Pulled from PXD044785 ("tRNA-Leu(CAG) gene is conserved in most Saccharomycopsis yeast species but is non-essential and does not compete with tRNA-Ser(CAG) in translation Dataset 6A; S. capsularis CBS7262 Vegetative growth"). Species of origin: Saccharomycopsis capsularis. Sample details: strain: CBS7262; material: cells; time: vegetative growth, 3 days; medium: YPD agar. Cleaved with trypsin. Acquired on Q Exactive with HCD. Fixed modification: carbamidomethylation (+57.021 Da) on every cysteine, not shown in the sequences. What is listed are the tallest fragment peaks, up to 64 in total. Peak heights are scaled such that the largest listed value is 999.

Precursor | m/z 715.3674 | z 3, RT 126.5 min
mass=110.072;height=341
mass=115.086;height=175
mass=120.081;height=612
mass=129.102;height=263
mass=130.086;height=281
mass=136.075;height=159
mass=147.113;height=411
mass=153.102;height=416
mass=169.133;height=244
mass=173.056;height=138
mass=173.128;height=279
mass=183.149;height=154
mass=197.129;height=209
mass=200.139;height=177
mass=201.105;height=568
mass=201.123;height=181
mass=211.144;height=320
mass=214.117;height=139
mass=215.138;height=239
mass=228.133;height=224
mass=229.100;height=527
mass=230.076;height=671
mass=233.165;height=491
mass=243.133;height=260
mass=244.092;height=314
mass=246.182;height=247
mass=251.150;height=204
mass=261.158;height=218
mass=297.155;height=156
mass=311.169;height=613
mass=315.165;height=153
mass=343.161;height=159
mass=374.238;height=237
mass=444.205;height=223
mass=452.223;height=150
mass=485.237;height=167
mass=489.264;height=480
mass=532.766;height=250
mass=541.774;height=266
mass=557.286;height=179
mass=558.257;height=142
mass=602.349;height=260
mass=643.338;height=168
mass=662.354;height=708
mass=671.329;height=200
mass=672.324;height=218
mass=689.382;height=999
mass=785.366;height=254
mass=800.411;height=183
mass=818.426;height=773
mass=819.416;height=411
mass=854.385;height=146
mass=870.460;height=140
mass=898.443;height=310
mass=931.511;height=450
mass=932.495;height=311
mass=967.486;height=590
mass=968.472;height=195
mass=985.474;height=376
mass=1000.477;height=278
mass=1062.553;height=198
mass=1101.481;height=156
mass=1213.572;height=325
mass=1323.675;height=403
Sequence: IFCLHGGLSPMIESIDQVK (confidence 99%)
Modified residues: only the fixed ones
Elemental formula: C95H154N24O28S2
Monoisotopic mass: 2143.0806 Da
Precursor error: -0.1 ppm
Explained intensity: 68%
Bond coverage: 14 of 18
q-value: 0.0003
Observed mass: 2143.080 Da
Order taken from the database: I1-F2, C3-H5
Annotation:
110.072  imm(H)
120.081  imm(F)
129.102  y1-H2O
130.086  y1-NH3
147.113  y1
173.128  LS-CO internal
200.139  QV-CO internal
201.105  PM-CO internal
201.123  LS internal
215.138  IE-CO internal
228.133  QV internal
229.100  PM internal
233.165  a2
243.133  IE internal
244.092  DQ internal
246.182  y2
251.150  LH internal
261.158  b2
315.165  GGLS internal
343.161  DQV internal
374.238  y3
444.205  SIDQ internal
489.264  y4
532.766  b10-H2O 2+
541.774  b10 2+
558.257  PMIES internal
602.349  y5
643.338  a5
671.329  b5
689.382  y6
785.366  b7
800.411  y7-H2O
818.426  y7
819.416  b15-H2O 2+
870.460  a8
898.443  b8
931.511  y8
967.486  b9-H2O
985.474  b9
1062.553  y9
1213.572  b11